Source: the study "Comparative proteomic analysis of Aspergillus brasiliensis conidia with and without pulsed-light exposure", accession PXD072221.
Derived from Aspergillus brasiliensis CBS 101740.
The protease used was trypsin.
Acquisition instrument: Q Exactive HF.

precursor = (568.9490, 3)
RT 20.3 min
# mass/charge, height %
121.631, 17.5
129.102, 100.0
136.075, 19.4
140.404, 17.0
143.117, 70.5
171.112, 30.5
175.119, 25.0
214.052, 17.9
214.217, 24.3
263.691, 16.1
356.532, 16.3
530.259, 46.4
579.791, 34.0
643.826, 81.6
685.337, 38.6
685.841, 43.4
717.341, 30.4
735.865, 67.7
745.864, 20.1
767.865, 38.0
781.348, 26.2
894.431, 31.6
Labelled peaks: 175.119: y1 +R, 530.259: y9++, 579.791: y10++ +V, 643.826: y11++ +Q, 717.341: y12++ +M(ox), 767.865: y13++ +T, 171.112: b2 +GL, 685.337: y12-CH4SO++, 735.865: y13-CH4SO++, 143.117: a2, 685.841: y12-CH4SO++ isotope
Peptide: GLTM(ox)QVAVERDEQGR (0.90)
PTMs: oxidation on M4; Elemental formula: C68H117N23O26S; Calculated monoisotopic mass: 1703.8261 Da; Matched intensity: 62%; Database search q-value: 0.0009; Protein's organism: Aspergillus brasiliensis; Residues the ladder does not order: G1-L2, A7-G14